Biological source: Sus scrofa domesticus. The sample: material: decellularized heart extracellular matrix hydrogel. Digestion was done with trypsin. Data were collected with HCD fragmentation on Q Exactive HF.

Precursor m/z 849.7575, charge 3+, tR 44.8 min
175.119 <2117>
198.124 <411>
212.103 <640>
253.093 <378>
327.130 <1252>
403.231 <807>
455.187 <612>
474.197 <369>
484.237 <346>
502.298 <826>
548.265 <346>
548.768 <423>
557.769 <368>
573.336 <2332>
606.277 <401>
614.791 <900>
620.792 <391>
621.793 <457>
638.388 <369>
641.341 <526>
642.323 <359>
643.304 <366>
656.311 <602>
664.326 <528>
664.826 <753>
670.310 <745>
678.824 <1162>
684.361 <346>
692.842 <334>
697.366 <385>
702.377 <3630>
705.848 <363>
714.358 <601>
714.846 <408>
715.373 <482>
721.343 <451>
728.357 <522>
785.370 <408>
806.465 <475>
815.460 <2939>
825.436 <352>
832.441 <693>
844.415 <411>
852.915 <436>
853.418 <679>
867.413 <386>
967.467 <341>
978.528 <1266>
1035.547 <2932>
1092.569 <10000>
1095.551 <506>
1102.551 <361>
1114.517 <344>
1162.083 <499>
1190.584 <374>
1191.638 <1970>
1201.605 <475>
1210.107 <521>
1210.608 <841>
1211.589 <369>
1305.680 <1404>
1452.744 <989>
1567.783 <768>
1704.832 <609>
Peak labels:
175.119 y1 +R
403.231 y3 +LD
502.298 y4 +V
573.336 y5 +A
702.377 y6 +E
815.460 y7 +I
978.528 y8 +Y
1035.547 y9 +G
1092.569 y10 +G
1191.638 y11 +V
1305.680 y12 +N
1452.744 y13 +F
1567.783 y14 +D
1704.832 y15 +H
852.915 y15²⁺
1210.107 y21²⁺
455.187 b4
548.265 b9²⁺
621.793 b10²⁺ +F
678.824 b11²⁺ +N
728.357 b12²⁺ +V
785.370 b14²⁺ +GG
684.361 y6-H2O
844.415 y15-NH3²⁺
1095.551 y19-H2O²⁺
670.310 b11-NH3²⁺
198.124 a2
212.103 internal-PN
253.093 internal-HD
327.130 internal-PND
474.197 internal-PNDF
715.373 internal-PNDFKL
548.768 b9²⁺ 13C
853.418 y15²⁺ 13C
1210.608 y21²⁺ 13C
Peptide: (cam)-APNDFKLHDFNVGGYIEAVLDR (prob. 90%)
Molecular formula: C115H171N31O35
Error: -1.8 ppm
Bonds covered: 16 of 21
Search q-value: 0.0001
Precursor neutral mass: 2546.251 Da